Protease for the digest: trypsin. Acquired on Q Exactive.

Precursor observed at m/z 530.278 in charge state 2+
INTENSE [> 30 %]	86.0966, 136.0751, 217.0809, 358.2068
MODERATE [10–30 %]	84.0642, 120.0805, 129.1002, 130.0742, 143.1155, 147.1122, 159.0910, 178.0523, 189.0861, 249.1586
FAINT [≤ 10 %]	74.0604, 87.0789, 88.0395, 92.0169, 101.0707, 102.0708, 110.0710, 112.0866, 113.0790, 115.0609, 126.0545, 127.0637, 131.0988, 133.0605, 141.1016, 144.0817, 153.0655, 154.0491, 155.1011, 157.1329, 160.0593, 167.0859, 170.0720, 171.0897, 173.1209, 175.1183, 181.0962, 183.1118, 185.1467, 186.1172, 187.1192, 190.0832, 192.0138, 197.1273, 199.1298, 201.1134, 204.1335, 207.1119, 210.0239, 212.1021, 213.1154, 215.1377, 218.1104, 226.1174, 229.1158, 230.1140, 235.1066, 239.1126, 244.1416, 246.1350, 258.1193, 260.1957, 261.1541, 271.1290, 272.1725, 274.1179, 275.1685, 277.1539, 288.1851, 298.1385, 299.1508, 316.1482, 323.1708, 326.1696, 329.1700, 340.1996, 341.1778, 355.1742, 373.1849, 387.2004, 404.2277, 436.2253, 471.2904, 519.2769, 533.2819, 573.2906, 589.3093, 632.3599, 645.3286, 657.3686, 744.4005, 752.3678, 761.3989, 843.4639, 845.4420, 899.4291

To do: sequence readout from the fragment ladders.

The precursor is at m/z 530.278, its charge is 2+, and its neutral mass is 1058.541 Da.

Start at 19.018 (water plus a proton) and follow the y series from the C-terminus:
y1 147.1122: +128.0944 = K
y2 261.1541: +114.0419 = N
y3 358.2068: +97.0527 = P
y4 471.2904: +113.0836 = L/I
y5 657.3686: +186.0782 = W
y6 744.4005: +87.0319 = S
y7 843.4639: +99.0634 = V
Last y -> MH+ (whole peptide): 216.08 = maybe D + T, or E + S; order not shown

b series (read from the N-terminus; start 1.007, a proton):
b2 217.0809: +216.0736 = maybe D + T, or E + S; order not shown
b3 316.1482: +99.0673 = V

Reading, N- to C-terminus: <gap 216.0736>VSWLPNK (unresolved stretches are given as masses). L is written for L/I.

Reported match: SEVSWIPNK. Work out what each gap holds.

216.0736 = SE (calculated 216.075)
The whole peptide comes to 1058.540 Da, against 1058.541 measured.

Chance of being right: 99%
Peak labels:
immonium L/I: 86.0966
y3: 358.2068
b2: 217.0809
a2: 189.0861
y1-H2O: 129.1002
immonium W: 159.0910
y1: 147.1122
int(PN): 212.1021
y6: 744.4005
y4: 471.2904
int(VSW-H2O): 355.1742
int(SW): 274.1179
y2: 261.1541
int(SWI): 387.2004
y3-NH3: 341.1778
int(EV): 229.1158
b3: 316.1482
y5: 657.3686
int(VSW): 373.1849
b3-H2O: 298.1385
y7: 843.4639